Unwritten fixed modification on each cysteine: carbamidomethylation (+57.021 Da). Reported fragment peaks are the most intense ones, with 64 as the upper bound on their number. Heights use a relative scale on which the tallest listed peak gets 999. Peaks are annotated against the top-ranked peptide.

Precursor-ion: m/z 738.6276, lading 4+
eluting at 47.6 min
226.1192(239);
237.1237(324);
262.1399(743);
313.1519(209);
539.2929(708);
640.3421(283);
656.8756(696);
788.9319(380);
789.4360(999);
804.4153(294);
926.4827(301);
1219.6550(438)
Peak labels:
y12++: 656.8756
y14++: 788.9319
b5: 539.2929
b6: 640.3421
Best candidate: DRPAVTYNGQSWTYGELNAKANRLAR
Match confidence: weak, 60%
Competing matches: n/a

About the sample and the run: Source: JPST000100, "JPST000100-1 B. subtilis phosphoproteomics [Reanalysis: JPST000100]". Species sampled: Bacillus subtilis. Experimental condition: extract: phosphopeptide enrichment. Proteolysis: trypsin. Instrument | TripleTOF 5600.